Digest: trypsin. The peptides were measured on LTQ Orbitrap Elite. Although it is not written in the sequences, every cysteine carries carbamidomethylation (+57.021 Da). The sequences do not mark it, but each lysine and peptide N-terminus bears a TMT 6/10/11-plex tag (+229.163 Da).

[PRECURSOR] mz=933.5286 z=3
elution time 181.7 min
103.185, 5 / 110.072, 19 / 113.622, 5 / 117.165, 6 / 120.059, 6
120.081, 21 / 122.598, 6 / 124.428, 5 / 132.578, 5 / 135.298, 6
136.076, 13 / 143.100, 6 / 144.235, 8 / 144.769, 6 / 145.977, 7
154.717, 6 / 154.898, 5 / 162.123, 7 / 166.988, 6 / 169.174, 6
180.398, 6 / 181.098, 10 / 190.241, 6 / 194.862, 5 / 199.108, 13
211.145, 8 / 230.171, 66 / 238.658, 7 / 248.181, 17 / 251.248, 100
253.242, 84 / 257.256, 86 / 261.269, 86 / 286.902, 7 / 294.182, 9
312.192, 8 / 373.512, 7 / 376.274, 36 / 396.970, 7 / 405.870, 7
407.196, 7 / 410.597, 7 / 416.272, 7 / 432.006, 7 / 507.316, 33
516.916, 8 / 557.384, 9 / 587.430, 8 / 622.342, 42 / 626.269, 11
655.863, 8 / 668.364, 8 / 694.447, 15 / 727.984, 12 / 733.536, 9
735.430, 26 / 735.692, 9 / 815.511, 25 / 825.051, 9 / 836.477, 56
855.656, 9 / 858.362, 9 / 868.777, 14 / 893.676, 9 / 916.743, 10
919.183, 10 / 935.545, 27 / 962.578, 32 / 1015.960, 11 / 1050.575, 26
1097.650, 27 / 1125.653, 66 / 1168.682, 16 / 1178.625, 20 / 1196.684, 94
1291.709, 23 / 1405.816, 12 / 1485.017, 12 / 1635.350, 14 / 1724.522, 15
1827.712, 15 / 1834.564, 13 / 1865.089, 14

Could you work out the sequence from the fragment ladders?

Given a precursor m/z of 933.5286 and a charge of 3+, the neutral mass equals 2797.564 Da.

The y-ion series, read from the C-terminus, with a start of 19.018 (water plus a proton):
y1 376.274: +357.256 = K(+229.16)
y2 507.316: +131.042 = M
y3 622.342: +115.026 = D
y4 735.430: +113.088 = L/I
y5 836.477: +101.047 = T
y6 935.545: +99.068 = V
y7 1050.575: +115.030 = D
y8 1178.625: +128.050 = Q
y9 1291.709: +113.084 = L/I
From the last y ion to the whole peptide (MH+): 1506.86 = an unresolved gap

The b ladder begins at 1.007 (a proton) and is read from the N-terminus:
b1 587.430: +586.423 = K(+229.16) with the terminal +229.16
b 815.511: +228.081 = tentatively M + P, or N + N, order unknown
b 962.578: +147.067 = F
b 1125.653: +163.075 = Y
b 1196.684: +71.031 = A

The complement of y 1291.709 lies 311.19 from b 1196.684: an unresolved gap

From these steps alone: K[228.081 Da]FYA[311.19 Da]LQDVTLDMK. Leu and Ile weigh the same, so both are written L.

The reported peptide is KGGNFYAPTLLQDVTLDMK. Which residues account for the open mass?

228.081 Da is GGN, whose residues add up to 228.086.
311.19 Da is PTL, whose residues add up to 311.185.
Whole peptide: calculated 2797.566 Da, measured 2797.564.

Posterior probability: 99%
Fragment ions: 1196.684 b7 | 230.171 intact tag | 1125.653 b6 | 836.477 y5 | 622.342 y3 | 376.274 y1 | 507.316 y2 | 962.578 b5 | 1097.650 a6 | 935.545 y6 | 1050.575 y7 | 735.430 y4 | 815.511 b4 | 1291.709 y9 | 120.081 imm F | 1178.625 y8 | 1168.682 a7 | 136.076 imm Y | 294.182 int. PTL-18 | 587.430 b1 | 668.364 int. PTLLQD | 312.192 int. PTL